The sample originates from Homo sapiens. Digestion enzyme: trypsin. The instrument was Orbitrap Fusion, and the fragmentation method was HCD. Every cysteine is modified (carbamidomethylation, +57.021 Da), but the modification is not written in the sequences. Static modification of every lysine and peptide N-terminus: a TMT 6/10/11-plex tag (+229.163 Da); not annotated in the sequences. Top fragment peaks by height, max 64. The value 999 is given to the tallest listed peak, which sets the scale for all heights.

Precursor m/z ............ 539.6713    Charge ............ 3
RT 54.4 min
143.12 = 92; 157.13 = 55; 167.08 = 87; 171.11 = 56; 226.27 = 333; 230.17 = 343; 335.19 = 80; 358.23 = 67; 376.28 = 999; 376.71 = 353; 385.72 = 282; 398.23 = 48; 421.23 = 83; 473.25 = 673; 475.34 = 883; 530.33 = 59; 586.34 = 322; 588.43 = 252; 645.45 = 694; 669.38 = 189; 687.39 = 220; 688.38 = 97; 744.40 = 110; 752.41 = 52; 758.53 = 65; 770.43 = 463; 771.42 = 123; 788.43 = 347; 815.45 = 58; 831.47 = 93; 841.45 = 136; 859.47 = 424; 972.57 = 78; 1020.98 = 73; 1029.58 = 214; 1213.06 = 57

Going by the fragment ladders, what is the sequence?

Given a precursor m/z of 539.6713 and a charge of 3+, the neutral mass equals 1615.992 Da.

In the y series, reading runs from the C-terminus and begins at water plus a proton (19.018):
y1 376.28: +357.26 = K(+229.16)
y2 475.34: +99.06 = V
y3 588.43: +113.09 = L/I
y4 645.45: +57.02 = G
y5 758.53: +113.08 = L/I
From the final y ion to the full peptide (MH+): 858.47 = residues left unassigned

From a start of one proton (1.007), the b ions read from the N-terminal end:
b1 358.23: +357.22 = Q with the terminal +229.16
b2 473.25: +115.02 = D
b3 586.34: +113.09 = L/I
b4 687.39: +101.05 = T
b5 788.43: +101.04 = T
b6 859.47: +71.04 = A
b7 972.57: +113.10 = L/I
b8 1029.58: +57.01 = G
The gap from the last b ion to the whole peptide (MH+, less water) is 569.41, which corresponds to residues left unassigned

It matches QDLTTALGLVK, which is 1615.991 Da by calculation. The masses do not tell L from I, so that choice is not read from the ladders.

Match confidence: 99%
Assignments: {"376.28": "y1", "475.34": "y2", "588.43": "y3", "645.45": "y4", "758.53": "y5", "358.23": "b1", "473.25": "b2", "586.34": "b3", "687.39": "b4", "788.43": "b5", "859.47": "b6", "972.57": "b7", "1029.58": "b8", "669.38": "b4-H2O", "770.43": "b5-H2O", "771.42": "b5-NH3", "841.45": "b6-H2O", "143.12": "int. LG-CO", "171.11": "int. LG", "230.17": "whole tag"}